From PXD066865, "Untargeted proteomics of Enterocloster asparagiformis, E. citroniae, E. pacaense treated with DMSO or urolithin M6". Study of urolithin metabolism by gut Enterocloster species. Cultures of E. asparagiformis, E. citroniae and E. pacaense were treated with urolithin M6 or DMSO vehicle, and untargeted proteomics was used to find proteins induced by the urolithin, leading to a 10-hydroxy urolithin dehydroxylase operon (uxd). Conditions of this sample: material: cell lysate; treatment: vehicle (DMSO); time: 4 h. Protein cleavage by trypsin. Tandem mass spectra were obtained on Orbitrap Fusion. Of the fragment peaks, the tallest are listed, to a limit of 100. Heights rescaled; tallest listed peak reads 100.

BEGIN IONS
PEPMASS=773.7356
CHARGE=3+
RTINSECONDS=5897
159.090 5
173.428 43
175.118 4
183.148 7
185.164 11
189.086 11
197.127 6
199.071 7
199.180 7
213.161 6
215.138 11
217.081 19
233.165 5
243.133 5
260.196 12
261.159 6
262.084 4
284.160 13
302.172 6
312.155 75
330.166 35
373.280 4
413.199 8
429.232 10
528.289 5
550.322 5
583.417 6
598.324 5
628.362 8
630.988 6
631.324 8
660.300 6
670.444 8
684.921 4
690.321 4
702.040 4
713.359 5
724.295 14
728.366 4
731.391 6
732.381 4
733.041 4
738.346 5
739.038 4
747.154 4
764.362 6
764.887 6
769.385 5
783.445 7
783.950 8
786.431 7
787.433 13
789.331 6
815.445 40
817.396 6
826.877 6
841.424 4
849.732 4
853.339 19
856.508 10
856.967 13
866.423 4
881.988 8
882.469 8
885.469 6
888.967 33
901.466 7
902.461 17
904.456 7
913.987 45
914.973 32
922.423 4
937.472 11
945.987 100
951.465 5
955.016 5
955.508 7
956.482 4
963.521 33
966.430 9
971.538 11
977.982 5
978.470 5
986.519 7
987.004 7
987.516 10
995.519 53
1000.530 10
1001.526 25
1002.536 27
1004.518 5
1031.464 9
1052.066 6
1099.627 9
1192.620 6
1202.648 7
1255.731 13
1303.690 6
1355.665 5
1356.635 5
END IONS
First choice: DTIVNM[Oxidation]GGM[Oxidation]IGVKDGESPLILK
ID confidence: 99%
PTMs: oxidation on M6 and oxidation on M9 | Monoisotopic mass: 2318.1862 Da | Mass error: -0.5 ppm | Bond coverage: 14 of 21 | Species: Enterocloster citroniae | Observed mass: 2318.185 Da
Assignments:
int(IV-CO)	185.164
a2	189.086
int(TI-H2O)	197.127
b2-H2O	199.071
int(IV)	213.161
int(TI)	215.138
b2	217.081
y2	260.196
int(NM[Oxidation])	262.084
a3	302.172
b3-H2O	312.155
b3	330.166
y3	373.280
b4	429.232
y10++	550.322
y5	583.417
y12++	628.362
y6	670.444
y13++	684.921
b6	690.321
y16-CH4SO++	783.445
y16-CH4SO++ isotope	783.950
y16++	815.445
y8	856.508
y17-CH4SO++	856.967
y17++	888.967
y18-CH4SO++	913.987
y18-NH3++	937.472
y18++	945.987
y19-CH4SO++	963.521
y9	971.538
y19-H2O++	986.519
y19-NH3++	987.004
y19++	995.519
y20++	1052.066
y10	1099.627
y12	1255.731